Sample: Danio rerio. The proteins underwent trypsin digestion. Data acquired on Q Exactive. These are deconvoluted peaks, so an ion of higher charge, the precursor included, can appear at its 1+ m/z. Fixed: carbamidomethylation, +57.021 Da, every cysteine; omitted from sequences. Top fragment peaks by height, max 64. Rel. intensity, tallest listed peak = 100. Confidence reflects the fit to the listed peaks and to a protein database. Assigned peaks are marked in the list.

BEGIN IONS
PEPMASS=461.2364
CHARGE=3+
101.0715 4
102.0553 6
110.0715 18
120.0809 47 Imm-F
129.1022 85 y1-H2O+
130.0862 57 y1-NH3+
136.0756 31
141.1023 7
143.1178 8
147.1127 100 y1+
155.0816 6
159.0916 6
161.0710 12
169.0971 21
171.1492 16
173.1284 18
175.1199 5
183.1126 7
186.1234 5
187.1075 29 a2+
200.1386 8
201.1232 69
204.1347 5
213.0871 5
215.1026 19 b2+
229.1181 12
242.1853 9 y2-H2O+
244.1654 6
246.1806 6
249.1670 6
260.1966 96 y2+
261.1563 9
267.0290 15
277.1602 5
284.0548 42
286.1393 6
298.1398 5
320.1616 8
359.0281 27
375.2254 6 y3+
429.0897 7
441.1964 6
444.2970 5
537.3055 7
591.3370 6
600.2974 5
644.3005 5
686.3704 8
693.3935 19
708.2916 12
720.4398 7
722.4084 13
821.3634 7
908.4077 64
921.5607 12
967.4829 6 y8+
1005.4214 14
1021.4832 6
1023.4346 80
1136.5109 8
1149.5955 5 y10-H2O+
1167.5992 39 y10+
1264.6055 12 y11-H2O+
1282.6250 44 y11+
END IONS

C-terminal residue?
K = lysine.

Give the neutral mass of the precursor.
1380.687 Da = 3 × (m/z − 1.00728).

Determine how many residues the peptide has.
12 residues.

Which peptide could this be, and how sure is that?
VDSLSRDFSDLK (confidence 99%)